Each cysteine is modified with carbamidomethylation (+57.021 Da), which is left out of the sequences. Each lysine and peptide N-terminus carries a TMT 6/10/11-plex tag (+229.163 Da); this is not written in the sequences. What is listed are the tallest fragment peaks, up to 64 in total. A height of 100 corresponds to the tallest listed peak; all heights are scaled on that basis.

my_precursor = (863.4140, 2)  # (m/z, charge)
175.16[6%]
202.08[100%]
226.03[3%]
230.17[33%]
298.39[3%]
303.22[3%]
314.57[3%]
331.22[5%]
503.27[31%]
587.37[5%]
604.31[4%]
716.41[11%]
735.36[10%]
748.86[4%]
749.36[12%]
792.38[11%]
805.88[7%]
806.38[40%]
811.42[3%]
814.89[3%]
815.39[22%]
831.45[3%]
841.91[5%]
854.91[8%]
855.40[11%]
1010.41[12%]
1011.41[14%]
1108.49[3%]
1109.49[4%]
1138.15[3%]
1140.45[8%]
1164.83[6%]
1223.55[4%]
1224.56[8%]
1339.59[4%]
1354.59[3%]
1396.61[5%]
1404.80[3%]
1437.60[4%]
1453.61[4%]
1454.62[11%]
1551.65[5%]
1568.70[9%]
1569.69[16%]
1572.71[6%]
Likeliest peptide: TGDTMCDEKNP (almost certain)
Modified residues: only the fixed ones; Elemental formula: C64[13C]8H118N16[15N]2O26S2; Mass error: +1.1 ppm; Cleavages seen: 9 of 10
Marked peaks: 230.17 is cleaved tag, 503.27 is b3, 1011.41 is b7 isotope, 1010.41 is b7, 716.41 is y4, 735.36 is b5, 854.91 is parent-NH3++, 805.88 is b10++, 587.37 is y3, 331.22 is b1, 1223.55 is y8, 604.31 is b4, 748.86 is b9++, 303.22 is a1, 831.45 is y5

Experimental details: The sample under study is from Chryseobacterium sp. P567. The proteins were cleaved with trypsin. Fragmentation was carried out by HCD, with Orbitrap Exploris 480 as the instrument.